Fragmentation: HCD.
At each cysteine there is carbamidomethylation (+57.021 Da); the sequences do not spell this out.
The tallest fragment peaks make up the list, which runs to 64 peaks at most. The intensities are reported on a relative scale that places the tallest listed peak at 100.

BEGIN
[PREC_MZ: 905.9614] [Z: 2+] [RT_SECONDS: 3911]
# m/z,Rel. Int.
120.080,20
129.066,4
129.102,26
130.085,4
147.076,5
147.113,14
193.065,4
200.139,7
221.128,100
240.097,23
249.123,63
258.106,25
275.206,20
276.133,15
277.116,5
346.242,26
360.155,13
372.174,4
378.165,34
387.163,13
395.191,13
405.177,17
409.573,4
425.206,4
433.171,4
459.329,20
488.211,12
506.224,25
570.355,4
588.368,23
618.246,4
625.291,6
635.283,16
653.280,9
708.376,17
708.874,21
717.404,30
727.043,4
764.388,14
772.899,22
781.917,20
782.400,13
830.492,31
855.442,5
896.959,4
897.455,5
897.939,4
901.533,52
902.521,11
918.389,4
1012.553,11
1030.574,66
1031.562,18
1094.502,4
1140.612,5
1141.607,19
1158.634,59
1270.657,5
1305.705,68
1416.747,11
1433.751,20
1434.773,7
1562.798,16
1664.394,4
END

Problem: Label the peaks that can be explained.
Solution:
- 147.113: y1 +K
- 275.206: y2 +K
- 346.242: y3 +A
- 459.329: y4 +L
- 588.368: y5 +E
- 717.404: y6 +E
- 830.492: y7 +L
- 901.533: y8 +A
- 1030.574: y9 +E
- 1158.634: y10 +Q
- 1305.705: y11 +F
- 1433.751: y12 +Q
- 1562.798: y13 +E
- 855.442: y14^2+ +F
- 249.123: b2 +TF
- 378.165: b3 +E
- 506.224: b4 +Q
- 1094.502: b9
- 129.102: y1-H2O
- 130.085: y1-NH3
- 570.355: y5-H2O
- 1012.553: y9-H2O
- 1140.612: y10-H2O
- 1141.607: y10-NH3
- 1416.747: y12-NH3
- 708.376: y12-H2O^2+
- 708.874: y12-NH3^2+
- 772.899: y13-H2O^2+
- 360.155: b3-H2O
- 488.211: b4-H2O
- 635.283: b5-H2O
- 221.128: a2
- 896.959: parent-H2O^2+
- 897.455: parent-NH3^2+
- 200.139: int(AK)
- 240.097: int(EQ-H2O)
- 258.106: int(EQ)
- 276.133: int(QF)
- 277.116: int(FE)
- 372.174: int(LEE)
- 387.163: int(FEQ-H2O)
- 405.177: int(FEQ)
- 120.080: imm. F

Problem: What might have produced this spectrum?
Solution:
1. TFEQFQEALEELAKK	99%

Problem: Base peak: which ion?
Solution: You are looking at a2 at m/z 221.128, which corresponds to the first 2 residues (TF), charge 1+, minus CO.

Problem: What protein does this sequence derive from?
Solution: Tubulin polymerization-promoting protein (TPPP, O94811), residues 112 to 126.